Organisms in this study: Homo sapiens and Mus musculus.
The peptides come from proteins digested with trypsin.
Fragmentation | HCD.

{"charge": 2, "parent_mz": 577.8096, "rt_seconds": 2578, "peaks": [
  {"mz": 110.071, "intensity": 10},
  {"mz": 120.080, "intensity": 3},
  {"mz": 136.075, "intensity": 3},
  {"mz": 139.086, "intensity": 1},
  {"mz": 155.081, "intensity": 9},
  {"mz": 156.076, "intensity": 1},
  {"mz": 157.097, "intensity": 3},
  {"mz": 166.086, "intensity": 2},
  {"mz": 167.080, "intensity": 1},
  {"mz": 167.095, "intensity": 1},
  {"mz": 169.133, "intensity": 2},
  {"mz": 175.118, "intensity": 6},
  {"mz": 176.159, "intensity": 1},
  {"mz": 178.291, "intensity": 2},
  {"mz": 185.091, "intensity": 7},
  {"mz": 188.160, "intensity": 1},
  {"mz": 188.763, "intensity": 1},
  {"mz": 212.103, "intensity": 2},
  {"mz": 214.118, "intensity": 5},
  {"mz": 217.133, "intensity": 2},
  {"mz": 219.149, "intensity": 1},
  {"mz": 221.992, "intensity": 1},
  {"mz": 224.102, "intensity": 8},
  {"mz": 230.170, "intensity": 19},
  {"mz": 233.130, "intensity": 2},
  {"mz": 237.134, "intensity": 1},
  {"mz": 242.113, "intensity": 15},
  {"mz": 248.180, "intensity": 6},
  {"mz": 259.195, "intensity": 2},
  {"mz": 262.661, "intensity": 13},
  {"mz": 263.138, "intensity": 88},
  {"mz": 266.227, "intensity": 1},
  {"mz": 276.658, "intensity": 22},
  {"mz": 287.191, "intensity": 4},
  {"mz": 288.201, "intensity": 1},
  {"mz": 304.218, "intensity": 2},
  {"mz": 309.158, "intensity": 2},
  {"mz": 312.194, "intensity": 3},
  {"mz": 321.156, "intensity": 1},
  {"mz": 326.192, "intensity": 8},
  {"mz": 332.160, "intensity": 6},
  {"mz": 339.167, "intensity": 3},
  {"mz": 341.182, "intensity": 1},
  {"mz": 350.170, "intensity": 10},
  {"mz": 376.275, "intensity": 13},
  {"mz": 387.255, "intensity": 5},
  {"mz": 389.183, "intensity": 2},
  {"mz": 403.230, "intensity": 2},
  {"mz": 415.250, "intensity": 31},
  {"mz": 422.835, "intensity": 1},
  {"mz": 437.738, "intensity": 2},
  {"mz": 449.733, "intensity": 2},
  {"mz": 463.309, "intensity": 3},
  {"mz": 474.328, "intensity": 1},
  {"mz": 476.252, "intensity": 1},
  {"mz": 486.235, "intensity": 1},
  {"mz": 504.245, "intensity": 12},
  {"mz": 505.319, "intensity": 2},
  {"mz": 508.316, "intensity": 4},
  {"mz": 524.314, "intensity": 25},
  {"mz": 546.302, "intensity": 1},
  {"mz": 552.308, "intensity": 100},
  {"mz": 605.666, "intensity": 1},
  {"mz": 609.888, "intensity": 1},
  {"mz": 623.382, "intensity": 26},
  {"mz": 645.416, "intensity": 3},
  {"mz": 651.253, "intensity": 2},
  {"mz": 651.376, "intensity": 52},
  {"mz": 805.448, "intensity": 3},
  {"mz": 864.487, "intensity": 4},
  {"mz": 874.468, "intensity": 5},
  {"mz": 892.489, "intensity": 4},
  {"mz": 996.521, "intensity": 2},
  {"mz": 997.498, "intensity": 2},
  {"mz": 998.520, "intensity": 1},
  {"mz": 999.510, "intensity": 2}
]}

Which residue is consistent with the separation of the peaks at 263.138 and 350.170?
Subtraction gives 87.032, which matches the residue mass of serine (S) (87.032).

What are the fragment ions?
166.086 -> y1 | 263.138 -> y2 | 350.170 -> y3 | 504.245 -> y5 | 287.191 -> b1 | 415.250 -> b2 | 552.308 -> b3 | 651.376 -> b4 | 326.192 -> b4++ | 805.448 -> b6 | 403.230 -> b6++ | 892.489 -> b7 | 332.160 -> y3-H2O | 389.183 -> y4-H2O | 486.235 -> y5-H2O | 874.468 -> b7-H2O | 437.738 -> b7-H2O++ | 259.195 -> a1 | 387.255 -> a2 | 524.314 -> a3 | 623.382 -> a4 | 864.487 -> a7 | 155.081 -> PG internal | 157.097 -> SP-CO internal | 167.080 -> SP-H2O internal | 185.091 -> SP internal | 224.102 -> PGS-H2O internal | 237.134 -> HV internal | 242.113 -> PGS internal | 339.167 -> PGSP internal | 341.182 -> VPGS internal | 110.071 -> Imm-H | 120.080 -> Imm-F | 230.170 -> cleaved tag

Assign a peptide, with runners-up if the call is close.
[TMT6plex]-GQHVPGSPF (near certain)

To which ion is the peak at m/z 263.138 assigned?
The annotation at m/z 263.138 is y2, which stands for the last 2 residues (PF), charge 1+.

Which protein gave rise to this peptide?
Filamin-A (FLNA, P21333, Homo sapiens), residues 2218 to 2226; number of other genes with the same peptide: 3.

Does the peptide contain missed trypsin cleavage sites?
None were missed.